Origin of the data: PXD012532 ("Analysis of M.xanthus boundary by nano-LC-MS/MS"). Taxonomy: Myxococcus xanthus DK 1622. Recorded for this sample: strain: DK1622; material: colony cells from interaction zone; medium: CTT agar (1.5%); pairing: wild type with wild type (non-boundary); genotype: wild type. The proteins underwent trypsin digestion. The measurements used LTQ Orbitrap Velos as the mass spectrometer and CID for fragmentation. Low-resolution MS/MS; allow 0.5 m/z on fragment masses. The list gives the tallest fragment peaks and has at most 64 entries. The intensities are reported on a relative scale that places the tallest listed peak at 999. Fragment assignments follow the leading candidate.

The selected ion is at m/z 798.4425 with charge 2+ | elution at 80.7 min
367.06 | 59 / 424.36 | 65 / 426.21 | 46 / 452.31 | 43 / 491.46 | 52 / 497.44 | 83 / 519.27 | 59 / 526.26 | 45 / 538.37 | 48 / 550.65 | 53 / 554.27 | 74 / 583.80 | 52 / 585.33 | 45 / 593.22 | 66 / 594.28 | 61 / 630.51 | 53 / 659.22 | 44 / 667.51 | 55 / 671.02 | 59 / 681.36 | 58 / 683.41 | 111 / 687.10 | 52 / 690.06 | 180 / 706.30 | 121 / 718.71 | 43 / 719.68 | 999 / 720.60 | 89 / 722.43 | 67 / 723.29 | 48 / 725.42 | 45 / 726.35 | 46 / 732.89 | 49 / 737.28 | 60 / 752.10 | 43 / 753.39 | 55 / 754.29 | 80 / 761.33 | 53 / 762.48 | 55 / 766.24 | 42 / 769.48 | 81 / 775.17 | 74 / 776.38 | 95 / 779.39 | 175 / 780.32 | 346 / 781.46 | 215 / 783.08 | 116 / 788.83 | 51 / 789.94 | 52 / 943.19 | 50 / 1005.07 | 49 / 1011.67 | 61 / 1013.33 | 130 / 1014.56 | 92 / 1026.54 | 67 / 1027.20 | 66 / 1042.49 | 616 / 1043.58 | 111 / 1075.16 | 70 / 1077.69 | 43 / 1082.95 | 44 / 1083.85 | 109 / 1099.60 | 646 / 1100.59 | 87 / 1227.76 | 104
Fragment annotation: y5 at 519.27, y10 at 1042.49, y11 +G at 1099.60, y12 +Q at 1227.76, y14++ +AL at 706.30, b5 at 497.44, b6 +G at 554.27, b11 at 1077.69, a6 at 526.26, y10 iso1 at 1043.58, y11 iso1 at 1100.59
Putative IDs:
1) LAALQGPPDTIAAMVK (very likely, 85%)
Modified residues: none
Molecular formula: C71H122N18O21S
Calculated monoisotopic mass: 1594.8753 Da
Mass error: -3.0 ppm
Bond coverage: 5 of 15
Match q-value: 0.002
Source protein: Aminotransferase (MXAN_3386, Q1D6Z0)
Protein positions: 278-293
Species: Myxococcus xanthus
Precursor neutral mass: 1594.870 Da
Termini: one end was not made by the enzyme
Order not fixed by the main ion series: L1-A2, A3-L4, P7-I11, A12-K16